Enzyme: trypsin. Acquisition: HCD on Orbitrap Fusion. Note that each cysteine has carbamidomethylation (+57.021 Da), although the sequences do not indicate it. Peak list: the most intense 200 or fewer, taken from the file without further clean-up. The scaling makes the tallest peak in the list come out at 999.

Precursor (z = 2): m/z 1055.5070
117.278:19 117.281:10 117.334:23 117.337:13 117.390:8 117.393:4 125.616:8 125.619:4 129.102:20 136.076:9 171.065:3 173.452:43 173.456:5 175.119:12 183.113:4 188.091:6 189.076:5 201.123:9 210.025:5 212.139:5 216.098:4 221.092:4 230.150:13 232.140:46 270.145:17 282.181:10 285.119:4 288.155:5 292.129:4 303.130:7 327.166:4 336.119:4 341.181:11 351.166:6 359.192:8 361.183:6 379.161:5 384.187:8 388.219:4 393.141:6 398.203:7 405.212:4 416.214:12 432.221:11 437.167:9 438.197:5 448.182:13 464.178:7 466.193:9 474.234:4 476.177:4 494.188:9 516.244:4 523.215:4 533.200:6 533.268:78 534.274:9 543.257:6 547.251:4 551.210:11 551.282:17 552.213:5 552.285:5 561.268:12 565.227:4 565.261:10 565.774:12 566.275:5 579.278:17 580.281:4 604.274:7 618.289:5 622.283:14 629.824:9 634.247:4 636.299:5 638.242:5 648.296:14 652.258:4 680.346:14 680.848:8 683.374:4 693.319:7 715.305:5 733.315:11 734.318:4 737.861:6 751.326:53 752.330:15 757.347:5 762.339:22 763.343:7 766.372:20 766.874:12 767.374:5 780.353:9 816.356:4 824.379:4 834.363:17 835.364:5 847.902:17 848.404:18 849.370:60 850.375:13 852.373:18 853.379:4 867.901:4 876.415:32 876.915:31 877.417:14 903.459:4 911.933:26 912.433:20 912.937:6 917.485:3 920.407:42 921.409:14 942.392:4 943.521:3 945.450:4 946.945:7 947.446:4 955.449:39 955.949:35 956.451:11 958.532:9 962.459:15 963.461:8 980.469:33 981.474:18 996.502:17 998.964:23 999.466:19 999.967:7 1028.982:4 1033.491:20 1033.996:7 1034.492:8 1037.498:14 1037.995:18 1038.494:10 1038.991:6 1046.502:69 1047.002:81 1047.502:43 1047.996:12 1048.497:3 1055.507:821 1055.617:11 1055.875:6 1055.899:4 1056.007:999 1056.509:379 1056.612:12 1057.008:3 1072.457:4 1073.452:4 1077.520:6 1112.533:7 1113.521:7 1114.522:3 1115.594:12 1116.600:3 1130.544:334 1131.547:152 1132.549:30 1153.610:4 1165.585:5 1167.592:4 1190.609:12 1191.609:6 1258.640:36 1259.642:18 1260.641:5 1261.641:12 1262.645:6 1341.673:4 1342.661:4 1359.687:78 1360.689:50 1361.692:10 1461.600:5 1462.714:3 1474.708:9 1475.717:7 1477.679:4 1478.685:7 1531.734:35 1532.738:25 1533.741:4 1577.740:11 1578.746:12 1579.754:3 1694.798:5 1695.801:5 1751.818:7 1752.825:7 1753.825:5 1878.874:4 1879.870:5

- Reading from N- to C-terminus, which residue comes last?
  Arginine, symbol R.

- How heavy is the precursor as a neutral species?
  With 1.00728 as the proton mass, (m/z − 1.00728) × 2 = 2108.999 Da.

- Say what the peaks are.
  m/z 175.119: y1
m/z 232.140: y2
m/z 361.183: y3
m/z 432.221: y4
m/z 533.268: y5
m/z 648.296: y6
m/z 762.339: y7
m/z 849.370: y8
m/z 920.407: y9
m/z 1033.491: y10
m/z 1130.544: y11
m/z 565.774: y11^2+
m/z 1258.640: y12
m/z 629.824: y12^2+
m/z 1359.687: y13
m/z 680.346: y13^2+
m/z 1474.708: y14
m/z 737.861: y14^2+
m/z 1531.734: y15
m/z 766.372: y15^2+
m/z 1694.798: y16
m/z 847.902: y16^2+
m/z 1751.818: y17
m/z 876.415: y17^2+
m/z 911.933: y18^2+
m/z 955.449: y19^2+
m/z 998.964: y20^2+
m/z 201.123: b2
m/z 288.155: b3
m/z 359.192: b4
m/z 416.214: b5
m/z 579.278: b6
m/z 636.299: b7
m/z 751.326: b8
m/z 852.373: b9
m/z 980.469: b10
m/z 1077.520: b11
m/z 1190.609: b12
m/z 1261.641: b13
m/z 1462.714: b15
m/z 1577.740: b16
m/z 1878.874: b19
m/z 516.244: y5-17
m/z 1112.533: y11-18
m/z 1113.521: y11-17
m/z 1341.673: y13-18
m/z 1342.661: y13-17
m/z 867.901: y17-17^2+
m/z 183.113: b2-18
m/z 270.145: b3-18
m/z 341.181: b4-18
m/z 398.203: b5-18
m/z 561.268: b6-18
m/z 618.289: b7-18
m/z 733.315: b8-18
m/z 834.363: b9-18
m/z 962.459: b10-18
m/z 388.219: a5
m/z 551.282: a6
m/z 824.379: a9
m/z 1046.502: parent-18^2+
m/z 1055.507: parent^2+
m/z 212.139: internal-TK-18
m/z 216.098: internal-SAG
m/z 221.092: internal-GY
m/z 230.150: internal-TK
m/z 282.181: internal-PLA
m/z 292.129: internal-AGY
m/z 303.130: internal-SSAG
m/z 336.119: internal-YGD
m/z 379.161: internal-SAGY
m/z 393.141: internal-GYGD
m/z 437.167: internal-YGDT
m/z 136.076: imm. Y
m/z 534.274: y5 13C
m/z 552.285: a6 13C
m/z 566.275: y11^2+ 13C
m/z 580.281: b6 13C
m/z 680.848: y13^2+ 13C
m/z 734.318: b8-18 13C
m/z 752.330: b8 13C
m/z 763.343: y7 13C
m/z 766.874: y15^2+ 13C
m/z 767.374: y15^2+ 13C2
m/z 835.364: b9-18 13C
m/z 848.404: y16^2+ 13C
m/z 850.375: y8 13C
m/z 853.379: b9 13C
m/z 876.915: y17^2+ 13C
m/z 877.417: y17^2+ 13C2
m/z 912.433: y18^2+ 13C
m/z 912.937: y18^2+ 13C2
m/z 921.409: y9 13C
m/z 955.949: y19^2+ 13C
m/z 956.451: y19^2+ 13C2
m/z 963.461: b10-18 13C
m/z 981.474: b10 13C
m/z 999.466: y20^2+ 13C
m/z 999.967: y20^2+ 13C2
m/z 1034.492: y10 13C
m/z 1047.002: parent-18^2+ 13C
m/z 1047.502: parent-18^2+ 13C2
m/z 1047.996: parent-18^2+ 13C3
m/z 1114.522: y11-17 13C
m/z 1131.547: y11 13C
m/z 1132.549: y11 13C2
m/z 1191.609: b12 13C
m/z 1259.642: y12 13C
m/z 1260.641: y12 13C2
m/z 1262.645: b13 13C
m/z 1360.689: y13 13C
m/z 1361.692: y13 13C2
m/z 1475.717: y14 13C
m/z 1532.738: y15 13C
m/z 1533.741: y15 13C2
m/z 1578.746: b16 13C
m/z 1579.754: b16 13C2
m/z 1695.801: y16 13C
m/z 1752.825: y17 13C
m/z 1753.825: y17 13C2
m/z 1879.870: b19 13C

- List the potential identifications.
  LSSAGYGDTKPLASNDTAEGR, near certain

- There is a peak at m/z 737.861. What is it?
  The ion observed at m/z 737.861 is y14^2+. It represents the last 14 residues (DTKPLASNDTAEGR), charge 2+.